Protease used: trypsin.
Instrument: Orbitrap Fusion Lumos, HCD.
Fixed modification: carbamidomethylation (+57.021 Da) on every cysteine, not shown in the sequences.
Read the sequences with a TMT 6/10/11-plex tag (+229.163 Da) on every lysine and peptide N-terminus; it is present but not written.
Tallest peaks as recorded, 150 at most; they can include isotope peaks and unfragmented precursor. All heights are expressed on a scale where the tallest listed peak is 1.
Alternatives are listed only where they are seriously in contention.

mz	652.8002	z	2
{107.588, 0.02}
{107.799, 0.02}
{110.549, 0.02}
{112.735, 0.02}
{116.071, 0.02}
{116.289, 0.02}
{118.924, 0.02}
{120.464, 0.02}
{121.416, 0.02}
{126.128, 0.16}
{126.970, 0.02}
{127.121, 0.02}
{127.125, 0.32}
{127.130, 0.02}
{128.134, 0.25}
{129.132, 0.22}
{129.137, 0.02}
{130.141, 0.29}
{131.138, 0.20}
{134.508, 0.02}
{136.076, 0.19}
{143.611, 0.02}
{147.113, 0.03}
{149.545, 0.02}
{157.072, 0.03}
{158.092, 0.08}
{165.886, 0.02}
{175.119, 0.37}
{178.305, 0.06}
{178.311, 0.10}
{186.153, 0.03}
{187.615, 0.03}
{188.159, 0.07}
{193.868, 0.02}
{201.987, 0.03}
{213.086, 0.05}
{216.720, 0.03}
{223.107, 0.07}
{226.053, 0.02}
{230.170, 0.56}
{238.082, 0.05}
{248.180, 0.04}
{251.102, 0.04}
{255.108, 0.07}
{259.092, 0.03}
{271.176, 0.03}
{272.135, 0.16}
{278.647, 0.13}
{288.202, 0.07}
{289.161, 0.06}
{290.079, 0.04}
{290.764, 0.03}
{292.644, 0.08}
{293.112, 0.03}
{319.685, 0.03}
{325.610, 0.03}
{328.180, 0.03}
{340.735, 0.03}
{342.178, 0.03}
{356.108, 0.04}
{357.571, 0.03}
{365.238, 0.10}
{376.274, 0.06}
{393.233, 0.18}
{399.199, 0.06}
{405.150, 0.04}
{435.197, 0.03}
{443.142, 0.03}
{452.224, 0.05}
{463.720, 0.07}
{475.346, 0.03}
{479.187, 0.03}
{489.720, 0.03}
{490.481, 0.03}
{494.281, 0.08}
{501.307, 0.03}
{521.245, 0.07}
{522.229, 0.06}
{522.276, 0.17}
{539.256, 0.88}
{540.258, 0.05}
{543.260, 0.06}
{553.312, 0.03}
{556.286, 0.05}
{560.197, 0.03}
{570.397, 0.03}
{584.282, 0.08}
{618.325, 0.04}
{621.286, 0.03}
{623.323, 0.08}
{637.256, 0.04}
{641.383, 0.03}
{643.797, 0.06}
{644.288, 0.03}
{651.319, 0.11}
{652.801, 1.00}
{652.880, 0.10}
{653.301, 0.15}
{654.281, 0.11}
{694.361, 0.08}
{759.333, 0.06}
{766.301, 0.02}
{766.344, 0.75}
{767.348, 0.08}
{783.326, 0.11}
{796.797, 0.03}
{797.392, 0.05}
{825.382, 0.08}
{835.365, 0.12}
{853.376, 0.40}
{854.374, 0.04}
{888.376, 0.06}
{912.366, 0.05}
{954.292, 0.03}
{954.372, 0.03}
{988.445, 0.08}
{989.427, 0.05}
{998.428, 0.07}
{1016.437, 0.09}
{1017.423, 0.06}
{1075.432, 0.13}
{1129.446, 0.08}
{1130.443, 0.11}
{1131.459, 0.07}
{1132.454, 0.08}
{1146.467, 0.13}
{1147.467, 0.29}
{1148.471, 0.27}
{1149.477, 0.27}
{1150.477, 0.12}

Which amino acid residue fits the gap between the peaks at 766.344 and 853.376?
Here the gap is 87.032, a match for serine (S) with its residue mass of 87.032.

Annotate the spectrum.
175.119 y1 +R | 289.161 y2 +N | 452.224 y3 +Y | 539.256 y4 +S | 783.326 y6 +ED | 912.366 y7 +E | 393.233 b1 +Y | 522.276 b2 +E | 766.344 b4 +ED | 853.376 b5 +S | 1016.437 b6 +Y | 158.092 y1-NH3 | 272.135 y2-NH3 | 435.197 y3-NH3 | 521.245 y4-H2O | 522.229 y4-NH3 | 637.256 y5-NH3 | 766.301 y6-NH3 | 835.365 b5-H2O | 998.428 b6-H2O | 365.238 a1 | 494.281 a2 | 623.323 a3 | 825.382 a5 | 988.445 a6 | 643.797 precursor-H2O^2+ | 644.288 precursor-NH3^2+ | 652.801 precursor^2+ | 223.107 internal SY-CO | 251.102 internal SY | 259.092 internal EE | 136.076 Imm-Y | 230.170 cleaved tag | 126.128 tag reporter | 127.121 tag reporter | 127.125 tag reporter | 127.130 tag reporter | 128.134 tag reporter | 129.132 tag reporter | 129.137 tag reporter | 130.141 tag reporter | 131.138 tag reporter | 540.258 y4 M+1 | 653.301 precursor^2+ M+1 | 767.348 b4 M+1 | 854.374 b5 M+1

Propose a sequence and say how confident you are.
  YEEDSYNR (99%)

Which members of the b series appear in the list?
b1, b2, b4, b5 and b6.